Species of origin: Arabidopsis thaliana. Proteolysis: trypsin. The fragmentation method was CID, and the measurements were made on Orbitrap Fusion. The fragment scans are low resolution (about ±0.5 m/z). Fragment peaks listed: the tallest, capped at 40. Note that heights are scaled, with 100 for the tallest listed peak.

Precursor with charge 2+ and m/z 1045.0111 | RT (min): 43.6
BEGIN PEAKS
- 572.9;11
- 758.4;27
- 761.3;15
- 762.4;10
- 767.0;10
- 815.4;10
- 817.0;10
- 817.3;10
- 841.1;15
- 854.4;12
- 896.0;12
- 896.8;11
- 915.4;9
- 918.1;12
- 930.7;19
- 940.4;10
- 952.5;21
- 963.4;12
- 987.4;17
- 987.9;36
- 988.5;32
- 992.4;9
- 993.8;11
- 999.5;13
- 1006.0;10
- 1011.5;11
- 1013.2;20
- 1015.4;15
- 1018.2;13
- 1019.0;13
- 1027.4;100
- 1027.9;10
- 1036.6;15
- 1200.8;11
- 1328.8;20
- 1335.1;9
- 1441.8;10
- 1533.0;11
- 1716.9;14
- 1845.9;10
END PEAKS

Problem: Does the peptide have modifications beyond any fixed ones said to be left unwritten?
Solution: No modifications to list.

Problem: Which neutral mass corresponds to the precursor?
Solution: By the relation M = (m/z − 1.00728) × 2, M is 2088.008 Da.

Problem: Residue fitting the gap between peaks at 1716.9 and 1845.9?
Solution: The match is glutamate (E): gap 129.0, residue mass 129.0.

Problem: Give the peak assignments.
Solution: 1200.8: y10+ | 1533.0: y13+ +GFQ | 767.0: y13++ | 896.0: y16++ +GSN | 952.5: y17++ +I | 761.3: b8+ | 1441.8: b14+ | 1716.9: b16+ +FQ | 1845.9: b17+ +E | 999.5: b10-H2O+ | 1328.8: y11+ or b13+

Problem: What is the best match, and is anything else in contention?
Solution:
  GQIGSNGFQQSSHLFQEPK, very strong, 99%

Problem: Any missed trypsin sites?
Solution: None present.

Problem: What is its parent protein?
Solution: Protein MEI2-like 5 (ML5, Q8VWF5), residues 419 to 437; it is shared, with other genes numbering 1.

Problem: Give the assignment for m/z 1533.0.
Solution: The ion at m/z 1533.0 is y13+, corresponding to the last 13 residues (GFQQSSHLFQEPK), charge 1+.

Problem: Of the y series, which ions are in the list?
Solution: y10, y13, y16 and y17.